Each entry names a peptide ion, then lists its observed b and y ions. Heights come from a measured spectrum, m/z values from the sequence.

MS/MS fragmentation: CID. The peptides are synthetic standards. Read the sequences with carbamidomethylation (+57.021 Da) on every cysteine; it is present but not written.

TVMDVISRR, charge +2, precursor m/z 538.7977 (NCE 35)
mass_to_charge:175.119 i:16 ann:y(1)
mass_to_charge:201.123 i:13 ann:b(2)
mass_to_charge:266.172 i:2 ann:y(4)^2
mass_to_charge:315.706 i:100 ann:y(5)^2
mass_to_charge:331.220 i:2 ann:y(2)
mass_to_charge:418.252 i:11 ann:y(3)
mass_to_charge:438.740 i:21 ann:y(7)^2
mass_to_charge:447.191 i:10 ann:b(4)
mass_to_charge:488.274 i:7 ann:y(8)^2
mass_to_charge:531.336 i:11 ann:y(4)
mass_to_charge:546.259 i:2 ann:b(5)
mass_to_charge:630.405 i:13 ann:y(5)
mass_to_charge:745.432 i:5 ann:y(6)
mass_to_charge:746.375 i:2 ann:b(7)
mass_to_charge:876.472 i:7 ann:y(7)
mass_to_charge:902.476 i:18 ann:b(8)

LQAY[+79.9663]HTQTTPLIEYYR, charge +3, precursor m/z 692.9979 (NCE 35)
mass_to_charge:242.150 i:9 ann:b(2)
mass_to_charge:313.187 i:3 ann:b(3)
mass_to_charge:338.182 i:2 ann:y(2)
mass_to_charge:372.190 i:3 ann:y(5)^2
mass_to_charge:397.665 i:3 ann:b(6)^2
mass_to_charge:461.695 i:7 ann:b(7)^2
mass_to_charge:477.258 i:83 ann:y(7)^2
mass_to_charge:501.246 i:10 ann:y(3)
mass_to_charge:512.218 i:9 ann:b(8)^2
mass_to_charge:527.782 i:12 ann:y(8)^2
mass_to_charge:562.742 i:24 ann:b(9)^2
mass_to_charge:578.306 i:5 ann:y(9)^2
mass_to_charge:611.269 i:3 ann:b(10)^2
mass_to_charge:630.288 i:22 ann:y(4)
mass_to_charge:642.335 i:2 ann:y(10)^2
mass_to_charge:667.811 i:17 ann:b(11)^2
mass_to_charge:724.353 i:5 ann:b(12)^2
mass_to_charge:743.372 i:27 ann:y(5)
mass_to_charge:761.388 i:2 ann:y(12)^2
mass_to_charge:788.874 i:5 ann:b(13)^2
mass_to_charge:794.323 i:2 ann:b(6)
mass_to_charge:856.456 i:9 ann:y(6)
mass_to_charge:870.406 i:4 ann:b(14)^2
mass_to_charge:882.903 i:13 ann:y(13)^2
mass_to_charge:918.422 i:100 ann:y(14)^2
mass_to_charge:922.382 i:5 ann:b(7)
mass_to_charge:953.509 i:83 ann:y(7)
mass_to_charge:982.451 i:2 ann:y(15)^2
mass_to_charge:1023.430 i:4 ann:b(8)
mass_to_charge:1054.557 i:9 ann:y(8)
mass_to_charge:1124.477 i:17 ann:b(9)
mass_to_charge:1155.604 i:6 ann:y(9)

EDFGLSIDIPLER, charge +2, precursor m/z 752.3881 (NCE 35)
mass_to_charge:245.077 i:1 ann:b(2)
mass_to_charge:371.708 i:1 ann:y(6)^2
mass_to_charge:392.145 i:1 ann:b(3)
mass_to_charge:417.246 i:1 ann:y(3)
mass_to_charge:449.167 i:3 ann:b(4)
mass_to_charge:471.766 i:1 ann:y(8)^2
mass_to_charge:514.298 i:100 ann:y(4)
mass_to_charge:528.308 i:1 ann:y(9)^2
mass_to_charge:562.251 i:17 ann:b(5)
mass_to_charge:627.382 i:17 ann:y(5)
mass_to_charge:630.353 i:12 ann:y(11)^2
mass_to_charge:649.283 i:9 ann:b(6)
mass_to_charge:687.867 i:2 ann:y(12)^2
mass_to_charge:742.409 i:55 ann:y(6)
mass_to_charge:762.367 i:3 ann:b(7)
mass_to_charge:855.493 i:25 ann:y(7)
mass_to_charge:877.394 i:12 ann:b(8)
mass_to_charge:942.525 i:62 ann:y(8)
mass_to_charge:990.478 i:32 ann:b(9)
mass_to_charge:1055.609 i:6 ann:y(9)
mass_to_charge:1087.531 i:1 ann:b(10)
mass_to_charge:1112.631 i:8 ann:y(10)
mass_to_charge:1200.615 i:2 ann:b(11)
mass_to_charge:1259.699 i:1 ann:y(11)
mass_to_charge:1329.657 i:2 ann:b(12)

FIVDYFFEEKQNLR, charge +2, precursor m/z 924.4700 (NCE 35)
mass_to_charge:261.160 i:2 ann:b(2)
mass_to_charge:288.203 i:2 ann:y(2)
mass_to_charge:360.228 i:3 ann:b(3)
mass_to_charge:402.246 i:12 ann:y(3)
mass_to_charge:458.746 i:2 ann:y(7)^2
mass_to_charge:475.255 i:10 ann:b(4)
mass_to_charge:530.305 i:36 ann:y(4)
mass_to_charge:532.280 i:7 ann:y(8)^2
mass_to_charge:605.814 i:7 ann:y(9)^2
mass_to_charge:638.318 i:8 ann:b(5)
mass_to_charge:658.399 i:48 ann:y(5)
mass_to_charge:687.346 i:77 ann:y(10)^2
mass_to_charge:723.851 i:4 ann:b(11)^2
mass_to_charge:744.859 i:46 ann:y(11)^2
mass_to_charge:780.872 i:4 ann:b(12)^2
mass_to_charge:785.387 i:11 ann:b(6)
mass_to_charge:787.442 i:50 ann:y(6)
mass_to_charge:794.394 i:100 ann:y(12)^2
mass_to_charge:837.414 i:3 ann:b(13)^2
mass_to_charge:850.936 i:9 ann:y(13)^2
mass_to_charge:916.485 i:49 ann:y(7)
mass_to_charge:932.455 i:3 ann:b(7)
mass_to_charge:1061.498 i:6 ann:b(8)
mass_to_charge:1063.553 i:91 ann:y(8)
mass_to_charge:1190.540 i:10 ann:b(9)
mass_to_charge:1210.621 i:77 ann:y(9)
mass_to_charge:1318.635 i:4 ann:b(10)
mass_to_charge:1373.685 i:34 ann:y(10)
mass_to_charge:1446.694 i:5 ann:b(11)
mass_to_charge:1488.712 i:25 ann:y(11)
mass_to_charge:1560.737 i:3 ann:b(12)
mass_to_charge:1587.780 i:18 ann:y(12)
mass_to_charge:1673.821 i:5 ann:b(13)

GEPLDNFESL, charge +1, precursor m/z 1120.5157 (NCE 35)
mass_to_charge:609.288 i:9 ann:y(5)
mass_to_charge:626.278 i:3 ann:b(6)
mass_to_charge:724.315 i:2 ann:y(6)
mass_to_charge:773.346 i:12 ann:b(7)
mass_to_charge:902.389 i:20 ann:b(8)
mass_to_charge:934.452 i:100 ann:y(8)
mass_to_charge:989.421 i:21 ann:b(9)

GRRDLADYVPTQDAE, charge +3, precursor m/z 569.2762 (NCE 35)
mass_to_charge:219.098 i:2 ann:y(2)
mass_to_charge:334.124 i:3 ann:y(3)
mass_to_charge:392.707 i:2 ann:b(7)^2
mass_to_charge:474.238 i:2 ann:b(8)^2
mass_to_charge:523.773 i:100 ann:b(9)^2
mass_to_charge:622.823 i:8 ann:b(11)^2
mass_to_charge:660.284 i:24 ann:y(6)
mass_to_charge:686.852 i:15 ann:b(12)^2
mass_to_charge:744.365 i:27 ann:b(13)^2
mass_to_charge:779.884 i:69 ann:b(14)^2

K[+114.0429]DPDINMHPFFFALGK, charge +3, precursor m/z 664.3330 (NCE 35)
mass_to_charge:204.134 i:1 ann:y(2)
mass_to_charge:317.218 i:2 ann:y(3)
mass_to_charge:358.172 i:23 ann:b(2)
mass_to_charge:388.255 i:2 ann:y(4)
mass_to_charge:463.760 i:8 ann:y(8)^2
mass_to_charge:532.290 i:3 ann:y(9)^2
mass_to_charge:533.243 i:11 ann:b(8)^2
mass_to_charge:535.324 i:2 ann:y(5)
mass_to_charge:570.252 i:6 ann:b(4)
mass_to_charge:581.769 i:1 ann:b(9)^2
mass_to_charge:597.810 i:2 ann:y(10)^2
mass_to_charge:655.303 i:3 ann:b(10)^2
mass_to_charge:682.392 i:3 ann:y(6)
mass_to_charge:683.336 i:3 ann:b(5)
mass_to_charge:711.374 i:26 ann:y(12)^2
mass_to_charge:768.887 i:5 ann:y(13)^2
mass_to_charge:797.379 i:3 ann:b(6)
mass_to_charge:802.372 i:2 ann:b(12)^2
mass_to_charge:817.413 i:100 ann:y(14)^2
mass_to_charge:829.461 i:3 ann:y(7)
mass_to_charge:837.890 i:4 ann:b(13)^2
mass_to_charge:874.927 i:5 ann:y(15)^2
mass_to_charge:894.432 i:2 ann:b(14)^2
mass_to_charge:922.943 i:4 ann:b(15)^2
mass_to_charge:926.513 i:32 ann:y(8)
mass_to_charge:928.419 i:11 ann:b(7)
mass_to_charge:1063.572 i:4 ann:y(9)
mass_to_charge:1065.478 i:3 ann:b(8)
mass_to_charge:1194.613 i:1 ann:y(10)

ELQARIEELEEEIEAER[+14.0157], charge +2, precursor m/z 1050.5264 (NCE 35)
mass_to_charge:371.193 i:1 ann:b(3)
mass_to_charge:389.214 i:14 ann:y(3)
mass_to_charge:518.257 i:3 ann:y(4)
mass_to_charge:566.280 i:1 ann:y(9)^2
mass_to_charge:598.331 i:8 ann:b(5)
mass_to_charge:606.317 i:2 ann:b(10)^2
mass_to_charge:630.801 i:2 ann:y(10)^2
mass_to_charge:631.341 i:16 ann:y(5)
mass_to_charge:670.838 i:2 ann:b(11)^2
mass_to_charge:695.323 i:2 ann:y(11)^2
mass_to_charge:711.415 i:6 ann:b(6)
mass_to_charge:735.360 i:5 ann:b(12)^2
mass_to_charge:760.384 i:17 ann:y(6)
mass_to_charge:829.915 i:4 ann:y(13)^2
mass_to_charge:840.457 i:29 ann:b(7)
mass_to_charge:856.423 i:1 ann:b(14)^2
mass_to_charge:865.434 i:7 ann:y(14)^2
mass_to_charge:889.426 i:22 ann:y(7)
mass_to_charge:891.941 i:2 ann:b(15)^2
mass_to_charge:929.463 i:2 ann:y(15)^2
mass_to_charge:956.463 i:1 ann:b(16)^2
mass_to_charge:969.500 i:28 ann:b(8)
mass_to_charge:986.005 i:100 ann:y(16)^2
mass_to_charge:1018.469 i:27 ann:y(8)
mass_to_charge:1082.584 i:13 ann:b(9)
mass_to_charge:1131.553 i:35 ann:y(9)
mass_to_charge:1211.627 i:29 ann:b(10)
mass_to_charge:1260.595 i:32 ann:y(10)
mass_to_charge:1340.669 i:19 ann:b(11)
mass_to_charge:1389.638 i:26 ann:y(11)
mass_to_charge:1469.712 i:24 ann:b(12)
mass_to_charge:1502.722 i:28 ann:y(12)
mass_to_charge:1582.796 i:7 ann:b(13)
mass_to_charge:1711.839 i:23 ann:b(14)
mass_to_charge:1782.876 i:5 ann:b(15)
mass_to_charge:1911.918 i:26 ann:b(16)

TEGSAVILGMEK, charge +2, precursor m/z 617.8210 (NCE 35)
mass_to_charge:231.098 i:25 ann:b(2)
mass_to_charge:276.155 i:5 ann:y(2)
mass_to_charge:288.119 i:5 ann:b(3)
mass_to_charge:375.151 i:7 ann:b(4)
mass_to_charge:407.196 i:9 ann:y(3)
mass_to_charge:446.188 i:9 ann:b(5)
mass_to_charge:464.217 i:57 ann:y(4)
mass_to_charge:502.776 i:3 ann:y(10)^2
mass_to_charge:545.257 i:18 ann:b(6)
mass_to_charge:567.297 i:3 ann:y(11)^2
mass_to_charge:577.301 i:36 ann:y(5)
mass_to_charge:658.341 i:14 ann:b(7)
mass_to_charge:690.385 i:46 ann:y(6)
mass_to_charge:771.425 i:21 ann:b(8)
mass_to_charge:789.454 i:40 ann:y(7)
mass_to_charge:828.446 i:7 ann:b(9)
mass_to_charge:860.491 i:24 ann:y(8)
mass_to_charge:947.523 i:8 ann:y(9)
mass_to_charge:959.487 i:4 ann:b(10)
mass_to_charge:1004.544 i:100 ann:y(10)
mass_to_charge:1088.529 i:6 ann:b(11)

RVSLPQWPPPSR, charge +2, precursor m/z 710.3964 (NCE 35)
mass_to_charge:256.177 i:2 ann:b(2)
mass_to_charge:262.151 i:2 ann:y(2)
mass_to_charge:341.206 i:2 ann:b(6)^2
mass_to_charge:343.209 i:4 ann:b(3)
mass_to_charge:359.204 i:5 ann:y(3)
mass_to_charge:370.198 i:1 ann:y(6)^2
mass_to_charge:434.245 i:3 ann:b(7)^2
mass_to_charge:456.293 i:22 ann:b(4)
mass_to_charge:482.772 i:10 ann:b(8)^2
mass_to_charge:531.298 i:2 ann:b(9)^2
mass_to_charge:539.296 i:3 ann:y(9)^2
mass_to_charge:553.309 i:62 ann:y(5)
mass_to_charge:579.825 i:8 ann:b(10)^2
mass_to_charge:582.812 i:3 ann:y(10)^2
mass_to_charge:623.341 i:4 ann:b(11)^2
mass_to_charge:632.346 i:4 ann:y(11)^2
mass_to_charge:681.404 i:37 ann:b(6)
mass_to_charge:739.389 i:13 ann:y(6)
mass_to_charge:867.447 i:100 ann:y(7)
mass_to_charge:964.500 i:60 ann:y(8)
mass_to_charge:1061.589 i:4 ann:b(9)
mass_to_charge:1077.584 i:11 ann:y(9)
mass_to_charge:1158.642 i:4 ann:b(10)
mass_to_charge:1164.616 i:14 ann:y(10)
mass_to_charge:1245.674 i:24 ann:b(11)
mass_to_charge:1263.684 i:31 ann:y(11)

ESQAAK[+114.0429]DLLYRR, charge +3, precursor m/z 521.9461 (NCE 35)
mass_to_charge:247.645 i:1 ann:y(3)^2
mass_to_charge:304.187 i:2 ann:y(4)^2
mass_to_charge:360.729 i:48 ann:y(5)^2
mass_to_charge:418.243 i:20 ann:y(6)^2
mass_to_charge:479.235 i:4 ann:b(8)^2
mass_to_charge:487.215 i:2 ann:b(5)
mass_to_charge:494.283 i:2 ann:y(3)
mass_to_charge:539.312 i:46 ann:y(7)^2
mass_to_charge:574.830 i:100 ann:y(8)^2
mass_to_charge:610.349 i:89 ann:y(9)^2
mass_to_charge:674.378 i:8 ann:y(10)^2
mass_to_charge:720.452 i:1 ann:y(5)
mass_to_charge:729.353 i:2 ann:b(6)

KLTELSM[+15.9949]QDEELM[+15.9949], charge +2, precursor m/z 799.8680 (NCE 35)
mass_to_charge:242.186 i:3 ann:b(2)
mass_to_charge:279.137 i:25 ann:y(2)
mass_to_charge:343.234 i:7 ann:b(3)
mass_to_charge:408.180 i:6 ann:y(3)
mass_to_charge:410.218 i:1 ann:b(7)^2
mass_to_charge:472.277 i:15 ann:b(4)
mass_to_charge:474.247 i:1 ann:b(8)^2
mass_to_charge:531.760 i:2 ann:b(9)^2
mass_to_charge:537.222 i:7 ann:y(4)
mass_to_charge:585.361 i:59 ann:b(5)
mass_to_charge:596.282 i:5 ann:b(10)^2
mass_to_charge:652.249 i:19 ann:y(5)
mass_to_charge:660.803 i:36 ann:b(11)^2
mass_to_charge:672.393 i:22 ann:b(6)
mass_to_charge:717.345 i:57 ann:b(12)^2
mass_to_charge:780.308 i:24 ann:y(6)
mass_to_charge:819.428 i:23 ann:b(7)
mass_to_charge:927.343 i:18 ann:y(7)
mass_to_charge:947.487 i:23 ann:b(8)
mass_to_charge:1014.375 i:71 ann:y(8)
mass_to_charge:1062.514 i:22 ann:b(9)
mass_to_charge:1127.459 i:26 ann:y(9)
mass_to_charge:1191.556 i:36 ann:b(10)
mass_to_charge:1256.502 i:13 ann:y(10)
mass_to_charge:1320.599 i:73 ann:b(11)
mass_to_charge:1357.550 i:7 ann:y(11)
mass_to_charge:1433.683 i:100 ann:b(12)
mass_to_charge:1470.634 i:1 ann:y(12)